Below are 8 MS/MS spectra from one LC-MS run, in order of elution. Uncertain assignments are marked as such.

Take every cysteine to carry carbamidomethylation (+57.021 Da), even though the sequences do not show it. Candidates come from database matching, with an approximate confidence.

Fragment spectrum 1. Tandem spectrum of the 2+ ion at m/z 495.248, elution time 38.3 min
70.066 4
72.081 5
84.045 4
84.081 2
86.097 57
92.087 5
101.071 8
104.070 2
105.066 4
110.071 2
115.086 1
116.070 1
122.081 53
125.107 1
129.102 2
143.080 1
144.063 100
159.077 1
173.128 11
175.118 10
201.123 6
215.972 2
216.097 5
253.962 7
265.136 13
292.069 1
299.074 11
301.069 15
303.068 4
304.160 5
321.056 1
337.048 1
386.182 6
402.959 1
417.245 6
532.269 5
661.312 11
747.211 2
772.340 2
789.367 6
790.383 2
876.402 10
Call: not identified
Precursor neutral mass: 988.481 Da

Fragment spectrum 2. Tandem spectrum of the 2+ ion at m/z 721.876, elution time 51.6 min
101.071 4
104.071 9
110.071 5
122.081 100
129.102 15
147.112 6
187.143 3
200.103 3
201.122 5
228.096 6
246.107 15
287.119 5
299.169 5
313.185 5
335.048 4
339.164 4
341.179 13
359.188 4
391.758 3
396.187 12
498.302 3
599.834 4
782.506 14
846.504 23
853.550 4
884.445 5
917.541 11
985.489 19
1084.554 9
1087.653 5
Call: SGTIVTAEDAHTIK
Est. probability: 0.90
Modified residues: none
Precursor neutral mass: 1441.737 Da
Ions assigned:
ion	m/z
y1	147.11
y4	498.30
y8	884.45
y9	985.49
y10	1084.55
b3	246.11
b4	359.19
y1-H2O	129.10
b3-H2O	228.10
b4-H2O	341.18
imm(H)	110.07

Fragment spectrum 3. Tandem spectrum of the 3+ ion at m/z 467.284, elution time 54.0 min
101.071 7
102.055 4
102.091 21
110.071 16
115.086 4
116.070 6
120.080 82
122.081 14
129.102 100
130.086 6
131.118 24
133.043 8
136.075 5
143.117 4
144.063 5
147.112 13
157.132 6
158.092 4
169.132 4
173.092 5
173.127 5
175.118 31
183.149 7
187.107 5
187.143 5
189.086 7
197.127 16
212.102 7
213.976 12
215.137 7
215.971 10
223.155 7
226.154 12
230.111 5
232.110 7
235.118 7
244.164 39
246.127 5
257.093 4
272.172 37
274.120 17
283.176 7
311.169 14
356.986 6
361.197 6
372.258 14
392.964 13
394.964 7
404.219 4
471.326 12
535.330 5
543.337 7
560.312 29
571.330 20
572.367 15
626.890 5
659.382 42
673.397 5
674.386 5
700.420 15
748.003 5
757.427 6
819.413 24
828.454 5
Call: FGRP[+15.9949]LLGATVKPK
Est. probability: 0.30
Next best: YGRPLLGATVKPK, 0.15
The fragments do not clearly separate these candidates.
Precursor neutral mass: 1398.830 Da
Ions assigned, taking the likeliest candidate:
ion	m/z
y1	147.11
y2	244.16
y3	372.26
y4	471.33
y5	572.37
y12(2+)	626.89
b3	361.20
b6	700.42
b7	757.43
b8	828.45
y1-H2O	129.10
y1-NH3	130.09
y2-H2O	226.15
int(GAT-H2O)	212.10
int(GAT)	230.11
imm(F)	120.08

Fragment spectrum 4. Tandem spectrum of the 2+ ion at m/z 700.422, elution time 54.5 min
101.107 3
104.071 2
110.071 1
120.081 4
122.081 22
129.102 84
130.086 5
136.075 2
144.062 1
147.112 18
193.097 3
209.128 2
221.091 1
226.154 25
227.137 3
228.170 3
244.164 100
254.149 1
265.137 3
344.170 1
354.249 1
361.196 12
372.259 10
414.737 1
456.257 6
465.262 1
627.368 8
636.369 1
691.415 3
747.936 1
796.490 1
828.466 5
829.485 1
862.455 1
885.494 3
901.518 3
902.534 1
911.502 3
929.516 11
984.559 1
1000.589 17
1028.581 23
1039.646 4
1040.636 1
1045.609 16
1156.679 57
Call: FGRP[+15.9949]LLGATVKPK
Est. probability: 0.70
Precursor neutral mass: 1398.829 Da
Ions assigned:
ion	m/z
y1	147.11
y2	244.16
y3	372.26
y10	1039.65
b3	361.20
b8	828.47
b8(2+)	414.74
b9	929.52
b9(2+)	465.26
b10	1028.58
b11	1156.68
b12(2+)	627.37
y1-H2O	129.10
y1-NH3	130.09
y2-H2O	226.15
y2-NH3	227.14
y3-H2O	354.25
y8-NH3	796.49
b3-NH3	344.17
b9-H2O	911.50
b9-H2O(2+)	456.26
a9	901.52
a10	1000.59
parent-H2O(2+)	691.42
int(VK)	228.17
imm(K)	101.11
imm(F)	120.08

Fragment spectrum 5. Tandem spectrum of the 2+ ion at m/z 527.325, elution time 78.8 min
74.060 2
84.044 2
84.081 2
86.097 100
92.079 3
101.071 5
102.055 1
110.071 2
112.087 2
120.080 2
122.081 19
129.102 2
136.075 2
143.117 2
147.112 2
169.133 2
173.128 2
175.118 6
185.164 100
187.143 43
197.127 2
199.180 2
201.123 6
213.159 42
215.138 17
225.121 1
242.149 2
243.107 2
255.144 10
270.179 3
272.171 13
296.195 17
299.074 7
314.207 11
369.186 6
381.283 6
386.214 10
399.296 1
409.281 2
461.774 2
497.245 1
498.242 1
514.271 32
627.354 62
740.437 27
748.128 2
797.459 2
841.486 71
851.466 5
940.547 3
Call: LVTIIQNPR
Est. probability: 0.75
Precursor neutral mass: 1052.635 Da
Ions assigned:
ion	m/z
y1	175.12
y2	272.17
y3	386.21
y4	514.27
y5	627.35
y6	740.44
y7	841.49
y8	940.55
b2	213.16
b3	314.21
y2-NH3	255.14
y3-NH3	369.19
y4-NH3	497.25
y8-H2O(2+)	461.77
b3-H2O	296.20
b4-H2O	409.28
a2	185.16
int(VT-CO)	173.13
int(TI-CO)	187.14
int(TI-H2O)	197.13
int(VT)	201.12
int(TI)	215.14
int(IQ)	242.15
int(QN)	243.11
imm(T)	74.06
imm(Q-NH3)	84.04
imm(L/I)	86.10
imm(Q)	101.07
imm(R-NH3)	112.09

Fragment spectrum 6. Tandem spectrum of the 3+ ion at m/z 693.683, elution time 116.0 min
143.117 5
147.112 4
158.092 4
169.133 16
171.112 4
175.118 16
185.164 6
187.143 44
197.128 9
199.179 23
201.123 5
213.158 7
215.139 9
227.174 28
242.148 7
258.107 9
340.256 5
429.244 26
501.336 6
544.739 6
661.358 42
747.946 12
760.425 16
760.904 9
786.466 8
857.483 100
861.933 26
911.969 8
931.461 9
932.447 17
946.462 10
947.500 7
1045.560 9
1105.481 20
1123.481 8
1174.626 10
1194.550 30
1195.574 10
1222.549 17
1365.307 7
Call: GAEVSDTGSPISVPVGTGTLGR plus a sodium ion in place of a proton (+21.982 Da), site not determined
Est. probability: 0.40
Precursor neutral mass: 2078.027 Da
Ions assigned:
ion	m/z
y1	175.12
y7	661.36
y8	760.43
y9	857.48
y9(2+)	429.24
y18(2+)	861.93
b3	258.11
b12	1123.48
b13	1222.55
y1-NH3	158.09
b12-H2O	1105.48
a13	1194.55
int(LG-CO)	143.12
int(VP-CO)	169.13
int(LG)	171.11
int(TL-CO)	187.14
int(VP)	197.13
int(IS)	201.12
int(TL)	215.14

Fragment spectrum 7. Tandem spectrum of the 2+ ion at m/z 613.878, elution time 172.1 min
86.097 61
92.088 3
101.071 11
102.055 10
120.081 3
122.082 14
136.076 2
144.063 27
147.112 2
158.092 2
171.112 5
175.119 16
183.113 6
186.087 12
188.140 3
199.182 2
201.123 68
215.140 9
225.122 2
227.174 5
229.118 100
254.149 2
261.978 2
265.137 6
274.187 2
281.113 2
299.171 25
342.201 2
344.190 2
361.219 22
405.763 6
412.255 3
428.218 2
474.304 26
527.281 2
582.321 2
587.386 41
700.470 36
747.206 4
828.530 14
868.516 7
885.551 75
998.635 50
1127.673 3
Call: none found
Precursor neutral mass: 1225.741 Da

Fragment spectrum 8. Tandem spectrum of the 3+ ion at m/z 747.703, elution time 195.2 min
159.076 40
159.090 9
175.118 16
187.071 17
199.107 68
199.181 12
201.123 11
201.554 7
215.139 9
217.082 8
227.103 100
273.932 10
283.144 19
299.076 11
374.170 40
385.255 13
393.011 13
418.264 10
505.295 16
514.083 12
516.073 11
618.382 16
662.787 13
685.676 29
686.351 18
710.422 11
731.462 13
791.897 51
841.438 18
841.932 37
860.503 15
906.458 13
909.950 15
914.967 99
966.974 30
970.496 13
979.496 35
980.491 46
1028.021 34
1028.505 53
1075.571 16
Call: DAPEFVEQSVEQEILSTGIK with a sodium ion in place of a proton (+21.982 Da); the site is not settled
Est. probability: 0.90
Precursor neutral mass: 2240.087 Da
Ions assigned:
ion	m/z
y4	418.26
y5	505.30
y6	618.38
y7	731.46
y8	860.50
y14(2+)	791.90
y15(2+)	841.44
y16(2+)	914.97
y17(2+)	979.50
y18(2+)	1028.02
y18(3+)	685.68
b2	187.07
y4-NH3(2+)	201.12
y16-NH3(2+)	906.46
y17-H2O(2+)	970.50
a2	159.08
int(PEF)	374.17

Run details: The sample: organism: marine phytoplankton community (marine metagenome); material: seawater particulate biomass on GFF filter; setting: coastal Antarctic surface ocean, shipboard incubation; treatment: zinc. Enzymatic digestion was performed using trypsin. Instrument: Orbitrap Fusion.